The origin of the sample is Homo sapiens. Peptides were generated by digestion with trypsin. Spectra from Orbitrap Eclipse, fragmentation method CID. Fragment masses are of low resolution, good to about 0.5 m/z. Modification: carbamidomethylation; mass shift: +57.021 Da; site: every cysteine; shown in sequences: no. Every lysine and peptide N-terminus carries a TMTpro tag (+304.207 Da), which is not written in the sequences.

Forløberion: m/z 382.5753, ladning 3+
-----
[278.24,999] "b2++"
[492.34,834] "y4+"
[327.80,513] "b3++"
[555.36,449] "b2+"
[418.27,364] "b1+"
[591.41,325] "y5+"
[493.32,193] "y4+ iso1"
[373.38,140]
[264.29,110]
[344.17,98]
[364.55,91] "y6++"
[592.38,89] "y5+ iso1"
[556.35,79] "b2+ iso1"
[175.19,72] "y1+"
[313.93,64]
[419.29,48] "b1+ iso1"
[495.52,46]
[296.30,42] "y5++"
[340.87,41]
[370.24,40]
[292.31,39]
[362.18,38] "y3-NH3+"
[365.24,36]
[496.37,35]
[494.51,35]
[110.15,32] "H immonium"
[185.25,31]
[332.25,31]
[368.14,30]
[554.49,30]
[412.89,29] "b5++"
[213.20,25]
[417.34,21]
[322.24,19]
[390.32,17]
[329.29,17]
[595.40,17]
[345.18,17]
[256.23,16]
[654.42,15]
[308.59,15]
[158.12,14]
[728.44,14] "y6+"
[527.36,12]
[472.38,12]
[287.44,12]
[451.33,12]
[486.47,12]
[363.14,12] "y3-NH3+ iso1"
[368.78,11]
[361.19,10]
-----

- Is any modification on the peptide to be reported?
  The answer is no.

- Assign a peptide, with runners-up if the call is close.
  {"IHVLGFR": "98%"}

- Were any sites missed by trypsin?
  None present.

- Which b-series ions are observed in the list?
  b1, b2, b3 and b5.